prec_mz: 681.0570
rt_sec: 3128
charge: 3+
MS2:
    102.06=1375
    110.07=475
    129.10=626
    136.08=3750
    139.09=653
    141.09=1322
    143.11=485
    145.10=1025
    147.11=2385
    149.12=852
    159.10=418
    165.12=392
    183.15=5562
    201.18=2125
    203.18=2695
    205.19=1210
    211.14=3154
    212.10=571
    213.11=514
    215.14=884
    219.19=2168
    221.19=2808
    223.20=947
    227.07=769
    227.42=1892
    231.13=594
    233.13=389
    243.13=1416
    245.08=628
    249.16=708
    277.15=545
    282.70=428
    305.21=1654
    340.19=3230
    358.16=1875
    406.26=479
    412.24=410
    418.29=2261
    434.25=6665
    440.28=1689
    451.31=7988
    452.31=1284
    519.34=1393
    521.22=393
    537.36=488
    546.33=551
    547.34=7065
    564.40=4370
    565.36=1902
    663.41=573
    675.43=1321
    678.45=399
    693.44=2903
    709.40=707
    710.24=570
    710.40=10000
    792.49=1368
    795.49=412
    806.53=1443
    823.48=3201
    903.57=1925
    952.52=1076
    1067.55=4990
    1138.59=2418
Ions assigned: immonium E at 102.06, immonium Y at 136.08, internal PL-CO at 183.15, internal PL at 211.14, internal LE-CO at 215.14, internal ED-H2O at 227.07, internal LE at 243.13, internal ED at 245.08, internal LY-CO at 249.16, internal LY at 277.15, y2(2+) at 282.70, intact tag at 305.21, internal LED at 358.16, a1 at 406.26, b1 at 434.25, y1 at 451.31, a2 at 519.34, internal YLED at 521.22, b2 at 547.34, y2 at 564.40, y3-H2O at 675.43, y3 at 693.44, b3 at 710.40, a4 at 795.49, y4 at 806.53, b4 at 823.48, y5 at 903.57, b5 at 952.52, b6 at 1067.55, b7 at 1138.59
What it could be:
1. [iTRAQ8plex]-ELYLEDAPLELK[iTRAQ8plex]: 99%
Formula: C80[13C]14H153N19[15N]2O28; Calculated monoisotopic mass: 2040.1604 Da; Mass error: -5.5 ppm; Matched intensity: 67%; Cleavages seen: 11 of 11; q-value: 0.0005; Neutral mass: 2040.149 Da; Residues the ladder does not order: none

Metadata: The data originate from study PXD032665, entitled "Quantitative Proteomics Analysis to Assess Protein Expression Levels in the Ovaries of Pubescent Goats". The analysed material came from Capra hircus. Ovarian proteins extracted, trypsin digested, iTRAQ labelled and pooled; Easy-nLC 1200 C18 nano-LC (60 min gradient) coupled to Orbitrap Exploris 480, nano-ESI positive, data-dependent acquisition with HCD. Digestion of the proteins employed trypsin.